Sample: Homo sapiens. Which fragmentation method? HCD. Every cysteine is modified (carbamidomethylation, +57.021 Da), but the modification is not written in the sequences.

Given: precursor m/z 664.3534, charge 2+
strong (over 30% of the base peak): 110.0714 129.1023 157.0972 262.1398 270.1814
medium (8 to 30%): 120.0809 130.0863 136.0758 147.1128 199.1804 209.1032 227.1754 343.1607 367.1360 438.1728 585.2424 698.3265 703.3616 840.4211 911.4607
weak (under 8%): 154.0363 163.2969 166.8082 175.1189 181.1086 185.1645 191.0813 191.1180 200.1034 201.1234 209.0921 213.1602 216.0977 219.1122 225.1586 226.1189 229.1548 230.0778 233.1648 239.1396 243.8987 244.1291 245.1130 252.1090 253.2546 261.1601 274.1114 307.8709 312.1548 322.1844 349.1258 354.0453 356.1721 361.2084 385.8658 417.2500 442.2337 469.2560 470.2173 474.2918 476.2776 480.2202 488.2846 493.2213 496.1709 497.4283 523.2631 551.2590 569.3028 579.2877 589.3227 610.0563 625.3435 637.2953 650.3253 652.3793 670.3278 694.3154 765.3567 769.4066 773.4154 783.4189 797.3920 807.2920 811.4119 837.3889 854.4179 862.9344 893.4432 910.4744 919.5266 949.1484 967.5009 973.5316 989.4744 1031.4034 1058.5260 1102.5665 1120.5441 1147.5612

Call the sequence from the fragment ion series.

Since the precursor at m/z 664.3534 has charge 2+, its neutral mass is 1326.692 Da.

y ladder, read from the C-terminal end, beginning with water plus a proton (19.018):
y1 147.1128: +128.0950 = K
y2 262.1398: +115.0270 = D
y3 361.2084: +99.0686 = V
y4 474.2918: +113.0834 = L/I
y5 589.3227: +115.0309 = D
y6 703.3616: +114.0389 = N
y7 840.4211: +137.0595 = H
y8 911.4607: +71.0396 = A
y9 1058.5260: +147.0653 = F
MH+ exceeds the last y ion by 269.17, corresponding to possibly L/I + R (order not shown)

Stepping through the b ions from the N-terminus, beginning from a proton (1.007):
b 157.0972: +156.0899 = possibly R, or G + V (order not shown)
b 270.1814: +113.0842 = L/I
b 417.2500: +147.0686 = F
b 488.2846: +71.0346 = A
b 625.3435: +137.0589 = H
b 854.4179: +229.0744 = possibly D + N (order not shown)
b 967.5009: +113.0830 = L/I
Difference between MH+ less water and the last b ion: 342.19 = possibly R + W (order not shown)

Reading, N- to C-terminus: [156.0899]LFAHNDLVDK (unresolved stretches are given as masses). L = Leu or Ile.

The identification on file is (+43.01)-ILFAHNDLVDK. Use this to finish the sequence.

156.0899 Da is (+43.01)-I, whose residues add up to 156.090.
Total: 1326.693 Da calculated, 1326.692 Da from the precursor.

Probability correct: 0.99
Assigned peaks: 110.07 imm(H) | 120.08 imm(F) | 129.10 a1 | 130.09 y1-NH3 | 147.11 y1 | 157.10 b1 | 181.11 int(AH-CO) | 185.16 int(LV-CO) | 191.12 int(FA-CO) | 209.10 int(AH) | 213.16 int(LV) | 219.11 int(FA) | 230.08 int(ND) | 233.16 int(LF-CO) | 244.13 y2-H2O | 245.11 y2-NH3 | 252.11 int(HN) | 261.16 int(LF) | 262.14 y2 | 270.18 b2 | 343.16 int(NDL) | 356.17 int(FAH) | 361.21 y3 | 367.14 int(HND) | 417.25 b3 | 438.17 int(AHND) | 469.26 int(LFAH) | 470.22 int(FAHN) | 474.29 y4 | 480.22 int(HNDL) | 488.28 b4 | 589.32 y5 | 625.34 b5 | 703.36 y6 | 837.39 b7-NH3 | 840.42 y7 | 854.42 b7 | 893.44 y8-H2O | 911.46 y8 | 967.50 b8 | 1058.53 y9